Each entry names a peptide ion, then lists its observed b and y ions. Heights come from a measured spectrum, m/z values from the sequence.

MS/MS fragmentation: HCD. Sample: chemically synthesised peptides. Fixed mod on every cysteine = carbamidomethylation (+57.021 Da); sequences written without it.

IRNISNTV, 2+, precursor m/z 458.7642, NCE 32
118.086(38) = y1
219.134(33) = y2
249.163(2) = b4++
270.192(9) = b2
292.679(13) = b5++
349.701(3) = b6++
384.235(31) = b3
400.225(17) = b7++
497.319(47) = b4
584.352(47) = b5
698.394(100) = b6
799.442(19) = b7
803.437(7) = y7

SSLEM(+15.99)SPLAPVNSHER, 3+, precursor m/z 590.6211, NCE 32
175.071(9) = b2
175.119(7) = y1
264.630(1) = y4++
288.155(4) = b3
304.162(3) = y2
321.651(3) = y5++
371.186(3) = y6++
417.198(7) = b4
419.712(48) = y7++
441.220(4) = y3
455.230(19) = y8++
511.773(2) = y9++
528.253(11) = y4
560.299(25) = y10++
564.233(3) = b5
603.815(12) = y11++
642.295(32) = y5
651.265(5) = b6
677.333(5) = y12++
741.364(13) = y6
741.854(4) = y13++
748.318(3) = b7
798.396(2) = y14++
838.417(100) = y7
861.402(2) = b8
909.454(25) = y8
932.439(2) = b9
1022.538(6) = y9
1119.591(11) = y10
1206.623(3) = y11

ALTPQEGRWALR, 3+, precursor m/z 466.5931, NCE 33
175.119(11) = y1
185.128(20) = b2
286.176(5) = b3
288.203(1) = y2
359.240(1) = y3
379.725(11) = y6++
444.246(7) = y7++
508.275(20) = y8++
545.319(3) = y4
556.802(100) = y9++
607.325(58) = y10++
612.330(10) = b11++
663.867(4) = y11++
1039.532(1) = b9

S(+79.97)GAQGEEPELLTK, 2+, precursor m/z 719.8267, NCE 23
147.113(7) = y1
225.027(5) = b2
248.160(32) = y2
296.064(42) = b3
361.245(20) = y3
424.123(21) = b4
474.329(8) = y4
481.144(6) = b5
572.298(89) = y10++
607.817(9) = y11++
610.187(10) = b6
700.424(65) = y6
739.229(14) = b7
829.467(37) = y7
958.509(18) = y8
1015.531(100) = y9
1078.409(5) = b10
1143.589(38) = y10
1191.493(8) = b11

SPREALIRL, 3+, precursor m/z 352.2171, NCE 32
132.102(13) = y1
235.622(5) = b4++
288.203(60) = y2
341.193(10) = b3
401.287(100) = y3
435.780(15) = y7++
470.236(28) = b4
484.306(76) = y8++
514.371(36) = y4
541.273(25) = b5
585.408(10) = y5
714.451(9) = y6

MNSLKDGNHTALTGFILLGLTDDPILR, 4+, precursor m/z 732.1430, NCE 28
175.119(9) = y1
246.091(4) = b2
249.674(2) = y4++
288.203(3) = y2
333.123(2) = b3
401.287(1) = y3
415.224(3) = y7++
446.207(2) = b4
471.766(5) = y8++
498.340(40) = y4
500.277(2) = y9++
529.924(1) = b15+++
549.753(4) = b10++
556.819(6) = y10++
567.619(5) = b16+++
574.302(1) = b5
585.272(3) = b11++
605.314(9) = b17+++
613.367(19) = y5
641.814(2) = b12++
643.008(4) = b18+++
662.016(5) = b19+++
689.329(2) = b6
692.338(4) = b13++
720.849(16) = b14++
728.394(50) = y6
733.393(42) = b21+++
794.383(62) = b15++
829.441(58) = y7
842.428(8) = b24+++
850.925(100) = b16++
860.393(1) = b8
907.467(55) = b17++
942.525(15) = y8
964.009(6) = b18++
992.520(24) = b19++
999.547(57) = y9
1049.062(2) = b20++
1112.631(9) = y10
1225.715(1) = y11
1282.621(1) = b12

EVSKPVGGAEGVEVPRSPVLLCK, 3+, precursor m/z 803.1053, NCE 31
147.113(12) = y1
229.118(9) = b2
307.143(42) = y2
316.150(4) = b3
420.228(11) = y3
444.245(3) = b4
506.259(1) = b11++
533.312(6) = y4
535.313(3) = y9++
541.298(1) = b5
584.847(6) = y10++
640.366(2) = b6
649.368(2) = y11++
727.413(10) = y13++
729.433(1) = y6
754.409(1) = b8
791.935(3) = y14++
816.465(1) = y7
825.446(1) = b9
827.453(3) = y15++
855.964(4) = y16++
884.475(30) = y17++
934.009(8) = y18++
938.002(6) = b19++
954.489(1) = b10
982.535(100) = y19++
994.544(9) = b20++
1011.511(2) = b11
1046.583(3) = y20++
1051.086(4) = b21++
1069.619(15) = y9
1110.579(1) = b12
1131.102(2) = b22++
1168.687(4) = y10
1239.622(1) = b13
1297.730(7) = y11
1453.820(5) = y13
1582.862(3) = y14
1767.942(3) = y17

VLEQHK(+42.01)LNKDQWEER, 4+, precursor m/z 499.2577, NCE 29
175.119(6) = y1
213.160(11) = b2
304.162(12) = y2
433.204(8) = y3
495.736(6) = y7++
508.923(15) = y11+++
551.609(4) = y12+++
552.757(8) = y8++
594.624(42) = y13+++
609.299(11) = y9++
619.283(14) = y4
632.318(100) = y14+++
694.352(20) = y10++
747.342(12) = y5
762.881(24) = y11++
826.911(7) = y12++
862.369(13) = y6
891.432(3) = y13++
990.464(2) = y7
1104.507(2) = y8
1217.591(1) = y9

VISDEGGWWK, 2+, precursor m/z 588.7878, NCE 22
147.113(2) = y1
213.160(41) = b2
300.192(3) = b3
333.192(3) = y2
415.219(1) = b4
482.712(2) = y8++
544.261(2) = b5
633.314(5) = y5
762.357(4) = y6
877.384(6) = y7
964.416(100) = y8
1077.500(5) = y9

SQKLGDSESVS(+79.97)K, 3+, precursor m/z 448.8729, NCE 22
147.113(18) = y1
216.098(100) = b2
315.166(33) = b6++
358.682(34) = b7++
423.204(89) = b8++
457.277(26) = b4
466.720(18) = b9++
500.212(62) = y4
501.213(18) = y9++
565.260(66) = y10++
629.325(52) = b6

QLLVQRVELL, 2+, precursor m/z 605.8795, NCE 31
132.102(20) = y1
242.150(44) = b2
245.186(32) = y2
355.234(29) = b3
369.735(2) = b6++
374.229(2) = y3
419.269(2) = b7++
428.766(4) = y7++
454.302(3) = b4
483.790(12) = b8++
540.332(10) = b9++
629.398(21) = y5
738.462(3) = b6
757.457(65) = y6
837.531(5) = b7
856.525(69) = y7
966.573(17) = b8
969.609(100) = y8
1079.657(2) = b9
1082.693(7) = y9

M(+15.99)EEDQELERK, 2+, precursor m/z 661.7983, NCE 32
147.113(9) = y1
277.085(71) = b2
303.214(56) = y2
401.725(9) = y6++
406.128(48) = b3
432.257(36) = y3
459.238(11) = y7++
521.155(32) = b4
523.759(31) = y8++
545.341(54) = y4
588.281(17) = y9++
649.213(8) = b5
674.383(58) = y5
778.256(9) = b6
802.442(82) = y6
891.340(2) = b7
917.469(88) = y7
1020.383(2) = b8
1046.511(100) = y8
1175.554(23) = y9

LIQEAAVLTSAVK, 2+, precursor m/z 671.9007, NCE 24
147.113(17) = y1
227.175(56) = b2
246.181(4) = y2
317.218(6) = y3
355.234(48) = b3
404.250(18) = y4
430.266(3) = y9++
484.277(25) = b4
505.298(34) = y5
555.314(23) = b5
558.817(100) = y11++
615.359(12) = y12++
618.382(60) = y6
626.351(17) = b6
717.451(47) = y7
725.419(12) = b7
788.488(62) = y8
838.503(5) = b8
859.525(52) = y9
939.551(3) = b9
988.567(57) = y10
1116.626(57) = y11

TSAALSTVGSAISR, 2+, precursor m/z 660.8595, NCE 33
175.119(8) = y1
189.087(8) = b2
260.124(29) = b3
262.151(6) = y2
331.161(35) = b4
375.235(3) = y3
444.245(9) = b5
446.272(5) = y4
531.277(1) = b6
533.304(9) = y5
590.326(56) = y6
689.394(28) = y7
790.442(35) = y8
877.474(100) = y9
990.558(36) = y10
1061.595(18) = y11
1132.632(8) = y12